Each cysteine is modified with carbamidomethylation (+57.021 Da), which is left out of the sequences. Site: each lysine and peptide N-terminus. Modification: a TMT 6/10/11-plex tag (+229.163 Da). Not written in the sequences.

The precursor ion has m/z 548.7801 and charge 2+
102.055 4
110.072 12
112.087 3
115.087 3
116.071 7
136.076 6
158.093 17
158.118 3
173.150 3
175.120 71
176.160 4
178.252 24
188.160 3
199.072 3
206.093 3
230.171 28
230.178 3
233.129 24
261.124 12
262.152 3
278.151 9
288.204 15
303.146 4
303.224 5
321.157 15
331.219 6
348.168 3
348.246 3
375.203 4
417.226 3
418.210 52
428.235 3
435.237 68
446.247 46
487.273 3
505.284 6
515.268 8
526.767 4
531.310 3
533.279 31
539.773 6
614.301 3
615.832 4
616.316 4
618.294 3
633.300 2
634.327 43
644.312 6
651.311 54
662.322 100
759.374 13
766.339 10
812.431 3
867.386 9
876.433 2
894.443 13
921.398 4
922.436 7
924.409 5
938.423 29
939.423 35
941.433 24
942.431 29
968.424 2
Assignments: 175.12 [y1] | 435.24 [y3] | 651.31 [y5] | 766.34 [y6] | 331.22 [b1] | 446.25 [b2] | 533.28 [b3] | 662.32 [b4] | 759.37 [b5] | 922.44 [b6] | 158.09 [y1-NH3] | 321.16 [y2-NH3] | 417.23 [y3-H2O] | 418.21 [y3-NH3] | 633.30 [y5-H2O] | 428.24 [b2-H2O] | 515.27 [b3-H2O] | 644.31 [b4-H2O] | 303.22 [a1] | 505.28 [a3] | 634.33 [a4] | 894.44 [a6] | 539.77 [precursor-H2O(2+)] | 233.13 [int. PY-CO] | 261.12 [int. PY] | 102.06 [Imm-E] | 112.09 [Imm-R-NH3] | 136.08 [Imm-Y] | 230.17 [tag ion]
Hits:
1. TDSEPYR (0.99)
Molecular formula: C44[13C]4H74N11[15N]O17
Monoisotopic mass: 1095.5399 Da
Protein: Peptidase M56 BlaR1 (Dhaf_1934, B8FR59)
Order taken from the database: none

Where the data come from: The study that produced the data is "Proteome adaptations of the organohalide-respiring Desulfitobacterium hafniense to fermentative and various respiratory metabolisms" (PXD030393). Origin (species): Desulfitobacterium hafniense DCB-2. Sample conditions: strain: DCB-2; material: cells; extract: OFF-Gel peptide fraction; fraction: 01. The protease used was trypsin. MS instrument: Orbitrap Fusion Lumos | fragmentation: HCD.